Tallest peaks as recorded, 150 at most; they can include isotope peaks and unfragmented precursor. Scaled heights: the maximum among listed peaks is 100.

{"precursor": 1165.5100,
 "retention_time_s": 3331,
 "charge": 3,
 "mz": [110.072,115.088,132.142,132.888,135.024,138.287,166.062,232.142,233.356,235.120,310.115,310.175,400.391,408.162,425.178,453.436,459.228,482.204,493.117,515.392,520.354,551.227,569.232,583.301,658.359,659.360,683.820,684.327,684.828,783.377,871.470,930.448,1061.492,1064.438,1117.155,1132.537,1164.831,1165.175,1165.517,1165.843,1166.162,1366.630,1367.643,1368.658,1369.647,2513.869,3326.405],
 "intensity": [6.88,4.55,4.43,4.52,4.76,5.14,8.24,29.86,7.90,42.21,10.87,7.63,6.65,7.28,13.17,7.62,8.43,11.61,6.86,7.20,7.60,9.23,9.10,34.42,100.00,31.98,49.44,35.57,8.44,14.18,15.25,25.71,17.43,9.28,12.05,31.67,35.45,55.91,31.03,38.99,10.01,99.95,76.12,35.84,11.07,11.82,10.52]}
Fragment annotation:
110.072: imm H
232.142: y2
235.120: int PH
310.115: int HGD
583.301: y5
683.820: y12++
684.327: y12++ isotope
684.828: y12++ 2nd isotope
783.377: y7
930.448: y8
1061.492: y9
1132.537: y10
1366.630: y12
1367.643: y12 isotope
1368.658: y12 2nd isotope
Best candidate: [Carbamyl]-SGPSGGSGGGANGTSFSYTFHGDPHAMFAEFFGGR, possible

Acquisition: Sample origin: Homo sapiens. Which fragmentation method? HCD.